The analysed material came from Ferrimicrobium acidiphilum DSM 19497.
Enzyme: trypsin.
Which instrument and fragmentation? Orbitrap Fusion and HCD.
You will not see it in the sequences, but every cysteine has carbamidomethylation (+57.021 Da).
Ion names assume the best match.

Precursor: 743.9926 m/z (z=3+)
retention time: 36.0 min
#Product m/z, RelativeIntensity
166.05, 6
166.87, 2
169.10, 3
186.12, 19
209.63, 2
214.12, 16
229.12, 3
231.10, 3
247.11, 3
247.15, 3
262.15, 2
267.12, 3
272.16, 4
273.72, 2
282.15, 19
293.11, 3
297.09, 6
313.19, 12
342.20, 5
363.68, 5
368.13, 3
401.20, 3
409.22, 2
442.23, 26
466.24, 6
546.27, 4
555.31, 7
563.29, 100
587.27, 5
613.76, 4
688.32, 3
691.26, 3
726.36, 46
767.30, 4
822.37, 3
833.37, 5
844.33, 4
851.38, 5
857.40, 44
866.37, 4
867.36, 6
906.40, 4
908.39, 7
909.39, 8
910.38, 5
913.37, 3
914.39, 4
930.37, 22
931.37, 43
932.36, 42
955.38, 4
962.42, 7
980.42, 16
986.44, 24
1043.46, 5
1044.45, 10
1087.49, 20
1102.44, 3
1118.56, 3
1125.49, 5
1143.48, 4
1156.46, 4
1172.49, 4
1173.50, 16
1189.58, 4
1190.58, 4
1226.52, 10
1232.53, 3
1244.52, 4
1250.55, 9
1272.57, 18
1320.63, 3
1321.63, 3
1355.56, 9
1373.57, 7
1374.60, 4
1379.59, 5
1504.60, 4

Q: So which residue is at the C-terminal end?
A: R = arginine.

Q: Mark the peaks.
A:
internal ET 231.10
y2 262.15
b3 272.16
y5++ 282.15
internal YE 293.11
y6++ 363.68
b4 401.20
y3 409.22
y4 466.24
y5-NH3 546.27
y5 563.29
b6 587.27
b7 688.32
y6 726.36
b8-H2O 833.37
b8 851.38
y7 857.40
b9 980.42
y8 986.44
y9 1087.49
b10 1143.48
b11-H2O 1226.52
y10 1250.55
b12-H2O 1355.56
b12 1373.57
y11 1379.59

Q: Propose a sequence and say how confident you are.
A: SAIEGETYEYTEMYPGFSR
Probability correct: 0.99

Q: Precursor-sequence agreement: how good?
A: The calculated m/z is 743.9930, so the error is -0.6 ppm.

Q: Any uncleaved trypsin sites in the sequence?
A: No site was missed.

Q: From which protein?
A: Rubrerythrin-1 (rbr1, A0A0D8FWX3), residues 85 to 103.